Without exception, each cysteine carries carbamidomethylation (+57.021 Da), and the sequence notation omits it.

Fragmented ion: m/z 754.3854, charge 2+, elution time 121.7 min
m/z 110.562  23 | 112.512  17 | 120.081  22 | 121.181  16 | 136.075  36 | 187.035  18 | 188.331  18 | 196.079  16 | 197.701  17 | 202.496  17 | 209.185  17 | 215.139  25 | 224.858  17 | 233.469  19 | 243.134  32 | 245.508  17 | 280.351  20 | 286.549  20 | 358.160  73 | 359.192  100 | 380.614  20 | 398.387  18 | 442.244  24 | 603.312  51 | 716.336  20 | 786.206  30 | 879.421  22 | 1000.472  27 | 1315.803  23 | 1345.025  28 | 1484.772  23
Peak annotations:
immonium F: 120.081
immonium Y: 136.075
a2: 215.139
b2: 243.134
b3: 358.160
y3: 359.192
y5: 603.312
Proposed sequence: LEDLYSAIPFPDK
Match probability: 90%
Precursor error: -2.9 ppm; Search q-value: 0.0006; Species: Sparus aurata; Measured neutral mass: 1506.756 Da; Order not shown by the fragments: L1-E2, L4-I8, P9-F10, P11-K13

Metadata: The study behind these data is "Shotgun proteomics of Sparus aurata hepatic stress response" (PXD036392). The biological material was derived from Sparus aurata. Sample details: material: liver; trial: net handling; time: 45 days. Protease for the digest: trypsin. Spectrometer: Q Exactive.